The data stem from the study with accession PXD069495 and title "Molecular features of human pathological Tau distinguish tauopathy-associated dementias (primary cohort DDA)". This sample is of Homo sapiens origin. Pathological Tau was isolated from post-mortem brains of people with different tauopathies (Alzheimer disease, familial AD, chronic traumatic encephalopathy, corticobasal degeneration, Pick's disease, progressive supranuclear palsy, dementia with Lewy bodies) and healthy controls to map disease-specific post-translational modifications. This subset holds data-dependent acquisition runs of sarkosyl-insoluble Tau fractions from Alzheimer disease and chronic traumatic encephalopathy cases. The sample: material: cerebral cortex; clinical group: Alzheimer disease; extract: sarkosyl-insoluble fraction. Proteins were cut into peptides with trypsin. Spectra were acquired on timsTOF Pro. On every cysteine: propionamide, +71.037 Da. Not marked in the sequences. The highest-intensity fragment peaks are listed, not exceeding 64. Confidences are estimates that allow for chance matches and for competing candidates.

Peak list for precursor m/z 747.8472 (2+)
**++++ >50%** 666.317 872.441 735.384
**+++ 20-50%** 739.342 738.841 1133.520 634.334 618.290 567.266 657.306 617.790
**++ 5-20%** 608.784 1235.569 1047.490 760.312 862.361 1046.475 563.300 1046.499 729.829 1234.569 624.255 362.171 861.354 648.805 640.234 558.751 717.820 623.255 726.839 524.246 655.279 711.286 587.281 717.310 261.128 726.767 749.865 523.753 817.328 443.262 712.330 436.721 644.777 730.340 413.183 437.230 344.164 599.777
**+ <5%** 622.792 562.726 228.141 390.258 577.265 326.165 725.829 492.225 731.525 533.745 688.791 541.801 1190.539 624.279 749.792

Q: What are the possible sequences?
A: YPTSCHTACTLR - very strong

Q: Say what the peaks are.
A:
261.128: b2
344.164: b3-H2O
362.171: b3
436.721: y7++
523.753: y8++
558.751: y9-NH3++
563.300: y4
567.266: y9++
608.784: y10-H2O++
617.790: y10++
618.290: y10++ M+1
623.255: b5
634.334: y5
657.306: y11-H2O++
666.317: y11++
735.384: y6
738.841: precursor-H2O++
739.342: precursor-NH3++
760.312: b6
861.354: b7
872.441: y7
1046.475: y8
1133.520: y9
1234.569: y10
1235.569: y10 M+1

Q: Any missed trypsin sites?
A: No missed sites.